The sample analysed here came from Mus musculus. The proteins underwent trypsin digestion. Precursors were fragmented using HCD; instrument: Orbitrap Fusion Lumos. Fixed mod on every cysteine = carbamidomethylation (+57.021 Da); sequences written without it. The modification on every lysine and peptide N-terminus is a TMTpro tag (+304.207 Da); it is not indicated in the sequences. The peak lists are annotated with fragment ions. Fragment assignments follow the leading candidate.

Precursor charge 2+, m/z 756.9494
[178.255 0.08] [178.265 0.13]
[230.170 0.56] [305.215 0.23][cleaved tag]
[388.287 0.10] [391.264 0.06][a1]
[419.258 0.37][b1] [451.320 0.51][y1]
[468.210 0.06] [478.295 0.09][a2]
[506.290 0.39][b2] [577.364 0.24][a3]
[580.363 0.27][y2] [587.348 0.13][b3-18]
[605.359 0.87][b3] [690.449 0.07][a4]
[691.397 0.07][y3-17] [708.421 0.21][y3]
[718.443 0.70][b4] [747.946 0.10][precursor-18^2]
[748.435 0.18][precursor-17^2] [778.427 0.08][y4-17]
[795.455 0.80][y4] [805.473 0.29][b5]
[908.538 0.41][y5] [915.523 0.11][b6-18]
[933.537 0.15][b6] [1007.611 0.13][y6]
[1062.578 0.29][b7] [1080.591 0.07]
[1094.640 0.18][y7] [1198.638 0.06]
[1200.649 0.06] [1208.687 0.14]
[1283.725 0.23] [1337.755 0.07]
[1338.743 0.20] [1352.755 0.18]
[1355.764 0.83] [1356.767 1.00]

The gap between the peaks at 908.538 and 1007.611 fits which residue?
Gap of 99.073 observed, consistent with residue mass 99.068 for valine (V).

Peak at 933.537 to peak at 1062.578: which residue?
For a gap of 129.041, the match is glutamate (E), with residue mass 129.043.

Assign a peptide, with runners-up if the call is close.
1. NSVISQEK - 99%

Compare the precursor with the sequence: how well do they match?
Taking 756.9475 as the calculated m/z, the error equals +2.5 ppm.